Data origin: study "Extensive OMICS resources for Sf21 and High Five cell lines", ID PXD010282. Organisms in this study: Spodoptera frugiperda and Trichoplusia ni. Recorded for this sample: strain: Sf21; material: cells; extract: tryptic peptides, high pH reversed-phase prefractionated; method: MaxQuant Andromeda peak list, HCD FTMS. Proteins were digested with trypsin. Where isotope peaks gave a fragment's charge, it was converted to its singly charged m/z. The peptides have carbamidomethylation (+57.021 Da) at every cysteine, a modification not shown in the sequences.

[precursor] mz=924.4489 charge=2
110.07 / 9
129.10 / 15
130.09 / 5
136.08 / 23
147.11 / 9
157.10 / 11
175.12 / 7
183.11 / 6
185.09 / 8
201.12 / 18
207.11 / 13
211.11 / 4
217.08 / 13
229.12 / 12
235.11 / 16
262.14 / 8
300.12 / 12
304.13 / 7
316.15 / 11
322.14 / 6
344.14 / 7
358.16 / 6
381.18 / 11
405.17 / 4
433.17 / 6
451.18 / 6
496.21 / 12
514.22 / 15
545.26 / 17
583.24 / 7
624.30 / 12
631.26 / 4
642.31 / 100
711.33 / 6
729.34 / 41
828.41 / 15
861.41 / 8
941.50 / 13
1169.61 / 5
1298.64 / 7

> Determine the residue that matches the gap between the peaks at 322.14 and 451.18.
Observed 129.04, residue mass 129.04, matched to glutamate (E).

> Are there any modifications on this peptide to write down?
No modifications to list.

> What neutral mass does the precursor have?
Applying (m/z − 1.00728) × 2 yields 1846.883 Da.

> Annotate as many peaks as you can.
147.11 = y(1) +K, 262.14 = y(2) +D, 545.26 = y(5) +PAD, 642.31 = y(6) +P, 729.34 = y(7) +S, 828.41 = y(8) +V, 941.50 = y(9) +I, 1169.61 = y(11) +DI, 1298.64 = y(12) +E, 235.11 = b(2) +YA, 322.14 = b(3) +S, 451.18 = b(4) +E, 129.10 = y(1)-H2O, 130.09 = y(1)-NH3, 624.30 = y(6)-H2O, 711.33 = y(7)-H2O, 304.13 = b(3)-H2O, 433.17 = b(4)-H2O, 207.11 = a(2), 157.10 = int(SP-CO), 185.09 = int(SP), 201.12 = int(EV-CO), 211.11 = int(EV-H2O), 217.08 = int(SE), 229.12 = int(EV), 316.15 = int(SEV), 344.14 = int(VED), 358.16 = int(EVE), 381.18 = int(PPAD), 496.21 = int(PPADD), 136.08 = imm(Y)

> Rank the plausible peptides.
YASEVEDIIVSPPADDK
Certainty: 0.99

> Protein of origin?
Uncharacterized protein LOC118272176 (LOC118272176, A0A9R0D8S3, Spodoptera frugiperda), residues 67 to 83; the same sequence is also encoded elsewhere (other genes: 3).

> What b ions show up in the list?
b2, b3 and b4.

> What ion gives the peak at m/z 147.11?
Assignment for m/z 147.11: y(1), i.e. the last residue (K), charge 1+.